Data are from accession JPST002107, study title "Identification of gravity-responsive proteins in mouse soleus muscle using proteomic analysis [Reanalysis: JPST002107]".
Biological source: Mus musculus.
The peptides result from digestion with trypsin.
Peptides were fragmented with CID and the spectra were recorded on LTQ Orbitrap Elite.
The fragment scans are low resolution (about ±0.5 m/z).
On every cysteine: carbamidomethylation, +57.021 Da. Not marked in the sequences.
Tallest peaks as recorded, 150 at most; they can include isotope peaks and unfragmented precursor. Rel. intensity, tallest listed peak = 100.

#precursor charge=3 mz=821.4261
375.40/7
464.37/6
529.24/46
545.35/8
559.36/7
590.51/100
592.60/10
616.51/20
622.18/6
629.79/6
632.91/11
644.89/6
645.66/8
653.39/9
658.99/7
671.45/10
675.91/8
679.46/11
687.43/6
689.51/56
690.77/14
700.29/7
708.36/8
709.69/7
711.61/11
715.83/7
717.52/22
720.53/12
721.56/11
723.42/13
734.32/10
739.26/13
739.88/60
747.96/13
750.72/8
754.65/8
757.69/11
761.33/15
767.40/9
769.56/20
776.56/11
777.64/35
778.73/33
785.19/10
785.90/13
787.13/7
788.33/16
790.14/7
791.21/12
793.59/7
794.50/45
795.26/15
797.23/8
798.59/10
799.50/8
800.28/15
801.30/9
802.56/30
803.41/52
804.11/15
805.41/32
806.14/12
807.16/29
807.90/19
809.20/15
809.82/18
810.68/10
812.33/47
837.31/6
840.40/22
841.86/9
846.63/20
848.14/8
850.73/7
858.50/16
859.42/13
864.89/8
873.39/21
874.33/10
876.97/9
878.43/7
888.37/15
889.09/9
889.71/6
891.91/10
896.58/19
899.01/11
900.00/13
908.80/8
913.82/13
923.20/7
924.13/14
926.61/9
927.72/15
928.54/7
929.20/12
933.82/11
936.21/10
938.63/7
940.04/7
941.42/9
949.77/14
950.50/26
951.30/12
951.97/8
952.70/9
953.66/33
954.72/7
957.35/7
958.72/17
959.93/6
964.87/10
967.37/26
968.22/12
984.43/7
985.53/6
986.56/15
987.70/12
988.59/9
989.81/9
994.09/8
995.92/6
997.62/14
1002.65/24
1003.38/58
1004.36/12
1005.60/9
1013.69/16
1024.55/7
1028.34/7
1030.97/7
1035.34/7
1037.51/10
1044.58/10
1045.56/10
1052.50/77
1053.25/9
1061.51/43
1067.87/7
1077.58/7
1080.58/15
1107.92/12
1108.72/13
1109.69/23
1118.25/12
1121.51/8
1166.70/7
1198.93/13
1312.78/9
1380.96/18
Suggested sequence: INLPIQTFSALNFR(cit)ETSPEQR (confidence 90%)
Elemental formula: C109H172N30O35; Error: -1.5 ppm; Matched intensity: 17%; Bond coverage: 12 of 20; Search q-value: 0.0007; Precursor neutral mass: 2461.256 Da; Stretches of unproven order: I1-N2, P4-Q6, T7-F8, S9-A10, P18-R21
Matched peaks:
1003.38: y(8)
689.51: y(11) 2+
529.24: y(4)
1061.51: y(18) 2+
717.52: y(6)
846.63: y(7)
616.51: y(5)
809.20: b(14) 2+
927.72: b(8)
924.13: b(16) 2+
1198.93: b(11)
1118.25: y(19) 2+
1004.36: y(8) isotope
632.91: y(10) 2+
679.46: b(6)
1312.78: b(12)
928.54: b(8) isotope